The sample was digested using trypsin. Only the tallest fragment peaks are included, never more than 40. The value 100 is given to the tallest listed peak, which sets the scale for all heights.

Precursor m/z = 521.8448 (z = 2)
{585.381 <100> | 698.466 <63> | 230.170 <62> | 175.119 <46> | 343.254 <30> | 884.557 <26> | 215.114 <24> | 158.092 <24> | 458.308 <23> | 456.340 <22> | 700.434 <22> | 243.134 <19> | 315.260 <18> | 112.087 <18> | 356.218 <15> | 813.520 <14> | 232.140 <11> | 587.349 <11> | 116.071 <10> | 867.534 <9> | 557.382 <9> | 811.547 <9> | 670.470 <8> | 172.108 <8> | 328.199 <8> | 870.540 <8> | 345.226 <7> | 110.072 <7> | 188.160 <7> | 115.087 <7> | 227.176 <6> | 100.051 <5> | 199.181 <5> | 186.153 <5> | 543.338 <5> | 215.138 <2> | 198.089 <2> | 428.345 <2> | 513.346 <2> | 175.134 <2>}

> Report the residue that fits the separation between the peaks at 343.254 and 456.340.
A difference of 113.086 is observed; it matches leucine or isoleucine (L/I), residue mass 113.084.

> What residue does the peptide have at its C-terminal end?
The residue is arginine (R).

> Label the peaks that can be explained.
175.119: y1 +R
232.140: y2 +G
345.226: y3 +I
458.308: y4 +L
587.349: y5 +E
700.434: y6 +L
343.254: b1 +[TMT6plex]-L
456.340: b2 +L
585.381: b3 +E
698.466: b4 +L
811.547: b5 +I
158.092: y1-NH3
215.114: y2-NH3
328.199: y3-NH3
315.260: a1
428.345: a2
557.382: a3
670.470: a4
199.181: int LI-CO
215.138: int LE-CO
227.176: int LI
243.134: int LE
356.218: int LEL
112.087: immonium R-NH3
230.170: whole tag

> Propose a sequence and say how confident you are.
[TMT6plex]-LLELIGR - high, 98%

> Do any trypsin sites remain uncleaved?
The peptide contains none.

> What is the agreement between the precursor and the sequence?
The deviation from the calculated m/z of 521.8447 is +0.1 ppm.

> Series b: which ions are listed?
b1, b2, b3, b4 and b5.